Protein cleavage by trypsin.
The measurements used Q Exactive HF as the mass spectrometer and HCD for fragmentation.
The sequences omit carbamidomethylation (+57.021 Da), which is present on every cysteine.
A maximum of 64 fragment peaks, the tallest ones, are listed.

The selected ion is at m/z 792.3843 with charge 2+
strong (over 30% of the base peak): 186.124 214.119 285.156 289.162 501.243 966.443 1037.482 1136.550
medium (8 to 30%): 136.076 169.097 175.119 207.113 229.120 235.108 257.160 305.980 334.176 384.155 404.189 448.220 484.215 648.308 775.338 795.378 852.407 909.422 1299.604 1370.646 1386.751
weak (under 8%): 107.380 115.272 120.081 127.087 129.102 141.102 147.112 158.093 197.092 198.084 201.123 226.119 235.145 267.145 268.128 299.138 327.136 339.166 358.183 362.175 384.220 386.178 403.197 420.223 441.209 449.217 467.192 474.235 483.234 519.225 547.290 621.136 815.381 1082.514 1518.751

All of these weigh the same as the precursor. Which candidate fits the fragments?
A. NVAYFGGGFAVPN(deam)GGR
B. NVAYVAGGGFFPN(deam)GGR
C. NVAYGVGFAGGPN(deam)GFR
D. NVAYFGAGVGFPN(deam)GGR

Selected: B, NVAYVAGGGFFPN(deam)GGR.

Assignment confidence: very strong
Ion assignments: 1037.48 (y11); 289.16 (y3); 214.12 (b2); 285.16 (b3); 966.44 (y10); 186.12 (a2); 1136.55 (y12); 501.24 (y5); 909.42 (y9); 448.22 (b4); 136.08 (imm(Y)); 1299.60 (y13); 175.12 (y1); 1370.65 (y14); 235.11 (int. AY); 404.19 (y4); 852.41 (y8); 334.18 (int. VAY); 648.31 (y6); 207.11 (int. AY-CO); 484.22 (y5-NH3); 257.16 (a3); 795.38 (y7); 547.29 (b5); 120.08 (imm(F)); 158.09 (y1-NH3); 449.22 (int. GFFP); 420.22 (a4); 268.13 (b3-NH3); 386.18 (y4-H2O); 197.09 (b2-NH3); 267.15 (b3-H2O)